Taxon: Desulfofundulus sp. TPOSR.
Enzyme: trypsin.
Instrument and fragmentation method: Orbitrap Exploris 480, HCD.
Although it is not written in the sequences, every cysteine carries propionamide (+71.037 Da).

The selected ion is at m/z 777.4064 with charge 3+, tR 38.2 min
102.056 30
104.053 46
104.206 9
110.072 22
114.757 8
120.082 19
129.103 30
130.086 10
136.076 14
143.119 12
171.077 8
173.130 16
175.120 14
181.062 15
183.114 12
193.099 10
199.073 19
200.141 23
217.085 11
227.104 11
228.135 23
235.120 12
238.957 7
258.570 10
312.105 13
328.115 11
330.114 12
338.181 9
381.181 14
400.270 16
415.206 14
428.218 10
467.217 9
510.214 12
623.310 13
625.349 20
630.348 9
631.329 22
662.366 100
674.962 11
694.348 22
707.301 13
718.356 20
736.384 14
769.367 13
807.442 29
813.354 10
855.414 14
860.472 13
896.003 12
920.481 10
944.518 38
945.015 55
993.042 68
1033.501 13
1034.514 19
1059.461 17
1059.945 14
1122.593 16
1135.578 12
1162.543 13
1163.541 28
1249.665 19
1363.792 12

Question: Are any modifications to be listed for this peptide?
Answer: Nope.

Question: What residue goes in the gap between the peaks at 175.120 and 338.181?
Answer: The two peaks differ by 163.061; this matches tyrosine (Y), residue mass 163.063.

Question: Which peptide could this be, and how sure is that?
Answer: ESEPPADEIIKSNILNLEYR
P(correct): 99%

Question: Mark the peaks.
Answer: 102.06 a1, 136.08 imm. Y, 175.12 y1, 199.07 b2-H2O, 217.09 b2, 328.12 b3-H2O, 338.18 y2, 381.18 int. PPAD, 467.22 y3, 623.31 int. PPADEI, 625.35 y10^2, 662.37 y17^3, 694.35 y5, 807.44 y6, 860.47 y14^2, 896.00 y15^2, 944.52 y16^2, 945.02 y16^2 13C, 993.04 y17^2